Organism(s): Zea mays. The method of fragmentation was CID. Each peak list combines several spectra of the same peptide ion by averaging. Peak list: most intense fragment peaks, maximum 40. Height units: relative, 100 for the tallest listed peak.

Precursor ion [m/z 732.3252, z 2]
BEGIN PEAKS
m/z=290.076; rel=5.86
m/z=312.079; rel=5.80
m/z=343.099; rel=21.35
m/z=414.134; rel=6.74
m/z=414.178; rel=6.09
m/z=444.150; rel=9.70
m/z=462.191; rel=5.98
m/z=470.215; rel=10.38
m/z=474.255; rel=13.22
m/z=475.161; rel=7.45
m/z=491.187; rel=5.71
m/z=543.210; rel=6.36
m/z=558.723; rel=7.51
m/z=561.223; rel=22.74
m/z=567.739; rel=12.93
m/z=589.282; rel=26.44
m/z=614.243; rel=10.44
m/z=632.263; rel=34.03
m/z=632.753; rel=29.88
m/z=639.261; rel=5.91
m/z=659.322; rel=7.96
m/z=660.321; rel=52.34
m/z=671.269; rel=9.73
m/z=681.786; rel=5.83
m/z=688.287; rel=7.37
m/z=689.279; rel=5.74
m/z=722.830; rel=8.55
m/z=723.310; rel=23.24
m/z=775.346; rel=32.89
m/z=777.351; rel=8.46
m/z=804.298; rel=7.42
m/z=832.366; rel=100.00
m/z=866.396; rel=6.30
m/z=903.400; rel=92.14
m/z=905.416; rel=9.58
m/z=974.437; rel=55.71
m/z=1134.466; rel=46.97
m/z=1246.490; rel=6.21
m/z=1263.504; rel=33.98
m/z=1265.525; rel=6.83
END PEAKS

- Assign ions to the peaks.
  474.255: y4 | 589.282: y5 | 660.321: y6 | 775.346: y7 | 832.366: y8 | 903.400: y9 | 974.437: y10 | 1134.466: y11 | 567.739: y11^2 | 1263.504: y12 | 681.786: y13^2 | 561.223: b5 | 632.263: b6 | 689.279: b7 | 804.298: b8 | 558.723: y11-H2O^2 | 1246.490: y12-NH3 | 543.210: b5-H2O | 614.243: b6-H2O | 671.269: b7-H2O | 723.310: prec-H2O^2 | 290.076: EC[+57.0215] internal

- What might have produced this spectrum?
  TVEC[+57.0215]AAGDADGELR [very strong]

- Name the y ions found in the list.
  y4, y5, y6, y7, y8, y9, y10, y11, y12 and y13.

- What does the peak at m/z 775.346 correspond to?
  Peak at m/z 775.346, assigned y7: the last 7 residues (DADGELR), charge 1+.

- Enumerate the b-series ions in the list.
  b5, b6, b7 and b8.

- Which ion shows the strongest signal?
  The signal at m/z 832.366 is annotated y8: the last 8 residues (GDADGELR), charge 1+.